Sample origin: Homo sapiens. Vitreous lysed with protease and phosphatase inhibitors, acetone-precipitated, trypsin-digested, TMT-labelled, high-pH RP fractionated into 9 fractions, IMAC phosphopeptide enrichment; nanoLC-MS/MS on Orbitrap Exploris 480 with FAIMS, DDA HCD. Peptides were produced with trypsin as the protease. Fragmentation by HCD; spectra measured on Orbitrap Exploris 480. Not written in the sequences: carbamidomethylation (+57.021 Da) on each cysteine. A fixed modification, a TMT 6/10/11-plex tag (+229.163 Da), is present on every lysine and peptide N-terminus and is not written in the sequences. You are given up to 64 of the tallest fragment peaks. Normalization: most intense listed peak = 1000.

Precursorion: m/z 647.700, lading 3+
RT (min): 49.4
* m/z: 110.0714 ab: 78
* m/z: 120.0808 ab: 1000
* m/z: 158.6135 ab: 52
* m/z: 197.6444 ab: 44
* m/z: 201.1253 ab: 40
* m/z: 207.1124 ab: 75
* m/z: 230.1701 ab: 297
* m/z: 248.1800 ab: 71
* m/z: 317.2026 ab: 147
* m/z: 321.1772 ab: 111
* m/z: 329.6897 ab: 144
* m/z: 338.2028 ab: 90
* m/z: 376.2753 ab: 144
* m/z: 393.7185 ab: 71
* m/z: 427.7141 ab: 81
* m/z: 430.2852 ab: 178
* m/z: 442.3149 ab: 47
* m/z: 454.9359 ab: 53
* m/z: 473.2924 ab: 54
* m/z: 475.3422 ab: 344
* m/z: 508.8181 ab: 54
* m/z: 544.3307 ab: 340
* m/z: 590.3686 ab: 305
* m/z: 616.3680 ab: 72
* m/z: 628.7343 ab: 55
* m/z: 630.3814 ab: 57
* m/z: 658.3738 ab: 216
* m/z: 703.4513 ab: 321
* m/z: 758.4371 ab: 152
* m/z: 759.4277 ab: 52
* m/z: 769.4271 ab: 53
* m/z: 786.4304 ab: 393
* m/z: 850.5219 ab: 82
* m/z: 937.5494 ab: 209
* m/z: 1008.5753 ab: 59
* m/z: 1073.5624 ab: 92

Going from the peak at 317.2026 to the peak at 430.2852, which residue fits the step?
The distance between the peaks is 113.0826, which fits the residue mass of leucine or isoleucine (L/I), 113.0841.

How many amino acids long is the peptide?
Length: 13 residues.

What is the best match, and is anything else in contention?
SLNNQFASFIDKV [0.99]

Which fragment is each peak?
imm(F) = 120.0808 | intact tag = 230.1701 | b1 = 317.2026 | b2 = 430.2852 | int DK = 473.2924 | y2 = 475.3422 | b3 = 544.3307 | y3 = 590.3686 | b4 = 658.3738 | y4 = 703.4513 | a5 = 758.4371 | b5 = 786.4304 | y5 = 850.5219 | y6 = 937.5494 | y7 = 1008.5753 | b8-H2O = 1073.5624

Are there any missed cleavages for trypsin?
The count is 1, after K12.

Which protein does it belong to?
Keratin, type II cytoskeletal 1 (KRT1, P04264), residues 186 to 198.

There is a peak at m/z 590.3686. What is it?
Peak at m/z 590.3686, assigned y3: the last 3 residues (DKV), charge 1+.

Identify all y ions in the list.
y2, y3, y4, y5, y6 and y7.